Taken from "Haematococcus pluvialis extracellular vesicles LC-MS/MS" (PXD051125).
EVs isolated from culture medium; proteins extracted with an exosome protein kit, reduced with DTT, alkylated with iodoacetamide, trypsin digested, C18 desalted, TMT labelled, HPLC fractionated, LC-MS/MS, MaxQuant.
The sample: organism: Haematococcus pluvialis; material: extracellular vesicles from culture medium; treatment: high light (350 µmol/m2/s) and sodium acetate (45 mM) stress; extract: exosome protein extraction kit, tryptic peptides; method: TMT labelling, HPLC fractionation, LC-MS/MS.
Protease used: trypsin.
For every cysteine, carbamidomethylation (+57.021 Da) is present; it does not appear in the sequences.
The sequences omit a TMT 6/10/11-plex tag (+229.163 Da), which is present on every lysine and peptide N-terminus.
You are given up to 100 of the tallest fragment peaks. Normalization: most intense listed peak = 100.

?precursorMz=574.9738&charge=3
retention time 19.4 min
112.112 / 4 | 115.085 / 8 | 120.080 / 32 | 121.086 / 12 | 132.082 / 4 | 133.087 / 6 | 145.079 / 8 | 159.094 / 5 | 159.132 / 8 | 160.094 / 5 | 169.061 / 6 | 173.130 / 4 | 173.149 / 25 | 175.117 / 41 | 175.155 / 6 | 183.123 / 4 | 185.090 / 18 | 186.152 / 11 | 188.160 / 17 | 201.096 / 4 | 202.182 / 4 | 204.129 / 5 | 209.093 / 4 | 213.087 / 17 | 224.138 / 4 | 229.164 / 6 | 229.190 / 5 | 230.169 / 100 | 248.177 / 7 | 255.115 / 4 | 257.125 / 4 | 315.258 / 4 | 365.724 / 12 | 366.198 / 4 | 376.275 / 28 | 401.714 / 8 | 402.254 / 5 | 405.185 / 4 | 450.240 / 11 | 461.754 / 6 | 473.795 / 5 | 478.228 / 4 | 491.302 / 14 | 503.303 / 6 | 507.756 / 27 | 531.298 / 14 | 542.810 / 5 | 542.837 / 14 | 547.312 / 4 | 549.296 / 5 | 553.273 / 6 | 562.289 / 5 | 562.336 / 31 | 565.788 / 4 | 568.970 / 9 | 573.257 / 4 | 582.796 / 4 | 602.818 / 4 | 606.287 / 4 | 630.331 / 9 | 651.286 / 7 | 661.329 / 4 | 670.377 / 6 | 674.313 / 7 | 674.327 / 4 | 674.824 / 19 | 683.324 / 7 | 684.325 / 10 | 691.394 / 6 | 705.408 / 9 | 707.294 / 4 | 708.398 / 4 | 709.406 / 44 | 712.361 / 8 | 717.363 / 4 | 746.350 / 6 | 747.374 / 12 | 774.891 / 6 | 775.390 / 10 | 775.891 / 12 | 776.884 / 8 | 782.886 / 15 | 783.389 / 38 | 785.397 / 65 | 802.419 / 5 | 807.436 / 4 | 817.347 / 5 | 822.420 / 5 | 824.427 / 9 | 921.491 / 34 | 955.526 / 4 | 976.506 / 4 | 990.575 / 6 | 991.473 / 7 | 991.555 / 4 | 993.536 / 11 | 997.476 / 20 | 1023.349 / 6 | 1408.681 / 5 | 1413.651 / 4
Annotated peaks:
  376.275 y(1) +K
  491.302 y(2) +D
  562.336 y(3) +A
  709.406 y(4) +F
  824.427 y(5) +D
  921.491 y(6) +P
  661.329 y(9)^2 +ERD
  402.254 b(2) +AT
  531.298 b(3) +E
  802.419 b(5) +RD
  401.714 b(5)^2
  450.240 b(6)^2 +P
  507.756 b(7)^2 +D
  674.327 b(10)^2 +FAD
  691.394 y(4)-H2O
  670.377 b(4)-NH3
  785.397 b(5)-NH3
  997.476 b(7)-NH3
  503.303 a(3)
  568.970 p-H2O^3
  120.080 immonium F
  230.169 whole tag
Top hit: ATERDPDFADK
Match confidence: 99%
Alternative assignments: none
Modifications: only the fixed ones
Molecular formula: C69[13C]8H121N17[15N]2O25
Precursor error: +0.3 ppm
Explained intensity: 44%
Backbone bonds with an ion: 8 of 10
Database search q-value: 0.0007
Stretches of unproven order: A1-T2, R4-D5